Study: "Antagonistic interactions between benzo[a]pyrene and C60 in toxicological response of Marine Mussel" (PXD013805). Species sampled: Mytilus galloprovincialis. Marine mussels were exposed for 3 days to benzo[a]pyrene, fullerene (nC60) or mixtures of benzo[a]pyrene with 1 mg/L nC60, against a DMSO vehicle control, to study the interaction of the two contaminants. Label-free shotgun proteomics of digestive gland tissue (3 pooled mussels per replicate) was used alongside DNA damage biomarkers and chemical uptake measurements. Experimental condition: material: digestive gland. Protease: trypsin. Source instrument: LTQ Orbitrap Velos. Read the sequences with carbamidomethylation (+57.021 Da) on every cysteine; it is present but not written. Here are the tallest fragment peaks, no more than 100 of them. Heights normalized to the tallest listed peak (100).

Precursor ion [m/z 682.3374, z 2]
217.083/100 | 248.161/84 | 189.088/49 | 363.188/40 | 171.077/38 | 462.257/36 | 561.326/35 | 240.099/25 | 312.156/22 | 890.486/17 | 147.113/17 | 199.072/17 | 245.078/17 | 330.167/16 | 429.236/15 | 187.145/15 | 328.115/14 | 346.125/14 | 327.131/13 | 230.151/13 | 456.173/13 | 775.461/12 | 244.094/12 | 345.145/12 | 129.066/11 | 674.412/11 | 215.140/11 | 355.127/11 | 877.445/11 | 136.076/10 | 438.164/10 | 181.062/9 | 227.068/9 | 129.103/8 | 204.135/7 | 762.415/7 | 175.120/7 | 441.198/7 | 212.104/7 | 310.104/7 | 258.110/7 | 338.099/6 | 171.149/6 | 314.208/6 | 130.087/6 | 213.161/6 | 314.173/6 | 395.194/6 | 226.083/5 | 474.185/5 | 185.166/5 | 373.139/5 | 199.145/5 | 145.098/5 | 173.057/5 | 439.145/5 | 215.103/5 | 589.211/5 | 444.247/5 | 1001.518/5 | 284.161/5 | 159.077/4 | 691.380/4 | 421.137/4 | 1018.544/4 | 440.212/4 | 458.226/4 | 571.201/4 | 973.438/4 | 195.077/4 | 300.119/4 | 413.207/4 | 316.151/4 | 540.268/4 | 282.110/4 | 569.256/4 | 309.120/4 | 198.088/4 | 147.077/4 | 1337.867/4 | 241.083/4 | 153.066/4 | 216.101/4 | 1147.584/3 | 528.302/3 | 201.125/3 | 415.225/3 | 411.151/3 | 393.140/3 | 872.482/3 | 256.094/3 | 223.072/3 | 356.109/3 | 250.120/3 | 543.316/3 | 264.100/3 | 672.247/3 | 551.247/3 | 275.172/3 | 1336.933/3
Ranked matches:
- TDEQDTIVVDTK (99%)
Modifications: none; Chemical formula: C56H94N14O25; Calculated mass: 1362.6515 Da; Error: +6.4 ppm; Matched intensity: 71%; Backbone bonds with an ion: 10 of 11; Protein: Carboxylic ester hydrolase (MGAL_10B003787, A0A8B6FDR5); Protein positions: 21-32; Protein's organism: Mytilus galloprovincialis; Termini: one end was not made by the enzyme
Assigned peaks: 129.103 (y1-H2O), 130.087 (y1-NH3), 147.113 (y1), 171.149 (VV-CO internal), 185.166 (IV-CO internal), 187.145 (TI-CO internal), 189.088 (a2), 199.072 (b2-H2O), 199.145 (VV internal), 213.161 (IV internal), 215.103 (VD internal), 215.140 (TI internal), 217.083 (b2), 227.068 (DE-H2O internal), 230.151 (y2-H2O), 240.099 (EQ-H2O internal), 244.094 (QD internal), 245.078 (DE internal), 248.161 (y2), 258.110 (EQ internal), 312.156 (DTI-H2O internal), 314.173 (VVD internal), 314.208 (TIV internal), 316.151 (VDT internal), 328.115 (b3-H2O), 330.167 (DTI internal), 346.125 (b3), 355.127 (DEQ-H2O internal), 363.188 (y3), 373.139 (DEQ internal), 429.236 (DTIV internal), 444.247 (y4-H2O), 456.173 (b4-H2O), 458.226 (QDTI internal), 462.257 (y4), 474.185 (b4), 543.316 (y5-H2O), 561.326 (y5), 571.201 (b5-H2O), 589.211 (b5), 672.247 (b6-H2O), 674.412 (y6), 775.461 (y7), 872.482 (y8-H2O), 890.486 (y8), 1001.518 (y9-NH3), 1018.544 (y9), 1147.584 (y10)